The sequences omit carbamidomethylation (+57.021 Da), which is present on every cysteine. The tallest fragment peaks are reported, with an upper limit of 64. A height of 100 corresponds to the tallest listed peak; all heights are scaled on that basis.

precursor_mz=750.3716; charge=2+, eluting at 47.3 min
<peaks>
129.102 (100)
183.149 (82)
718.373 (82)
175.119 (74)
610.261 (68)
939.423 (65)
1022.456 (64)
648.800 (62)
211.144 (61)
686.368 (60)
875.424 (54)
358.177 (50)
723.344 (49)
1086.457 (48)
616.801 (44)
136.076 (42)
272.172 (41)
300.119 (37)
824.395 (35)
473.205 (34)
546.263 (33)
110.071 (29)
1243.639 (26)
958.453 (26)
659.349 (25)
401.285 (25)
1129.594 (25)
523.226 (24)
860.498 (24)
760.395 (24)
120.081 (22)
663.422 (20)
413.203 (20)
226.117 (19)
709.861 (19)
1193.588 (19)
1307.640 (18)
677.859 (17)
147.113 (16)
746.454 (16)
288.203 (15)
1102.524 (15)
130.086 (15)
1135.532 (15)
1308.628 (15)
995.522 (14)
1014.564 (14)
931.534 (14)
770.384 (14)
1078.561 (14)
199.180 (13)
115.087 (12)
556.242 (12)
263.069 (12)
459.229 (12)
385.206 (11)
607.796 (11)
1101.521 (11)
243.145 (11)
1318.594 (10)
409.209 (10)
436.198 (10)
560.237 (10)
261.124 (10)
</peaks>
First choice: KNDM(ox)ANM(ox)YVLLR
Match confidence: 90%
Calculated mass: 1498.7272 Da | Precursor error: +1.0 ppm | Explained intensity: 22% | Bond coverage: 7 of 11 | Species: Homo sapiens | Observed mass: 1498.729 Da
What each peak is:
<peaks>
129.102 (100) <n/a>
183.149 (82) <n/a>
718.373 (82) <precursor-CH4SO^2>
175.119 (74) <y1>
610.261 (68) <n/a>
939.423 (65) <n/a>
1022.456 (64) <n/a>
648.800 (62) <n/a>
211.144 (61) <n/a>
686.368 (60) <n/a>
875.424 (54) <n/a>
358.177 (50) <b3>
723.344 (49) <n/a>
1086.457 (48) <n/a>
616.801 (44) <n/a>
136.076 (42) <immonium Y>
272.172 (41) <n/a>
300.119 (37) <n/a>
824.395 (35) <n/a>
473.205 (34) <n/a>
546.263 (33) <n/a>
110.071 (29) <n/a>
1243.639 (26) <n/a>
958.453 (26) <n/a>
659.349 (25) <n/a>
401.285 (25) <y3>
1129.594 (25) <n/a>
523.226 (24) <n/a>
860.498 (24) <y7-CH4SO>
760.395 (24) <n/a>
120.081 (22) <n/a>
663.422 (20) <y5>
413.203 (20) <n/a>
226.117 (19) <b2-NH3>
709.861 (19) <n/a>
1193.588 (19) <n/a>
1307.640 (18) <y11-CH4SO>
677.859 (17) <n/a>
147.113 (16) <n/a>
746.454 (16) <y6-CH4SO>
288.203 (15) <y2>
1102.524 (15) <n/a>
130.086 (15) <n/a>
1135.532 (15) <n/a>
1308.628 (15) <n/a>
995.522 (14) <y8>
1014.564 (14) <n/a>
931.534 (14) <y8-CH4SO>
770.384 (14) <n/a>
1078.561 (14) <n/a>
199.180 (13) <n/a>
115.087 (12) <n/a>
556.242 (12) <n/a>
263.069 (12) <n/a>
459.229 (12) <n/a>
385.206 (11) <n/a>
607.796 (11) <n/a>
1101.521 (11) <n/a>
243.145 (11) <b2>
1318.594 (10) <n/a>
409.209 (10) <n/a>
436.198 (10) <n/a>
560.237 (10) <n/a>
261.124 (10) <n/a>
</peaks>

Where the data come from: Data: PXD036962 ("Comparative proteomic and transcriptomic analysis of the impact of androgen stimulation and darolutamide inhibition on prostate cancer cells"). Material from Homo sapiens was analysed. The digesting enzyme was trypsin. The spectra come from Q Exactive Plus, and fragmentation was by HCD.